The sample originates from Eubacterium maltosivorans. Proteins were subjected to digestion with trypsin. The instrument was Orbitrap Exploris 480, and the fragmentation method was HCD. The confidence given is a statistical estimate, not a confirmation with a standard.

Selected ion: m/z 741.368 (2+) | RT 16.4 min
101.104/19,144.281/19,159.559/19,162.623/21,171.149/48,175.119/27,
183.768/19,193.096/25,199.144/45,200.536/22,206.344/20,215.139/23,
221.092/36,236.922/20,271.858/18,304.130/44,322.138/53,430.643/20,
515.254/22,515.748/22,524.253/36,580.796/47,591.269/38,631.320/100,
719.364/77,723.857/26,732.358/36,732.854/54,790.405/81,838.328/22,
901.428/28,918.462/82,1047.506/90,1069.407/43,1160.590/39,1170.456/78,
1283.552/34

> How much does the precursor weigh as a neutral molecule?
Evaluating 2 × (m/z − 1.00728) gives 1480.721 Da.

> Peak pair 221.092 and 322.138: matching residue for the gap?
For a gap of 101.046, the match is threonine (T), with residue mass 101.048.

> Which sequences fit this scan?
GYTLEQAKEEASR
Match confidence: very high

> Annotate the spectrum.
175.119 → y1
591.269 → y5
719.364 → y6
790.405 → y7
918.462 → y8
1047.506 → y9
524.253 → y9++
1160.590 → y10
580.796 → y10++
631.320 → y11++
221.092 → b2
322.138 → b3
901.428 → y8-NH3
515.254 → y9-H2O++
515.748 → y9-NH3++
304.130 → b3-H2O
193.096 → a2
732.358 → p-H2O++
732.854 → p-NH3++
215.139 → internal TL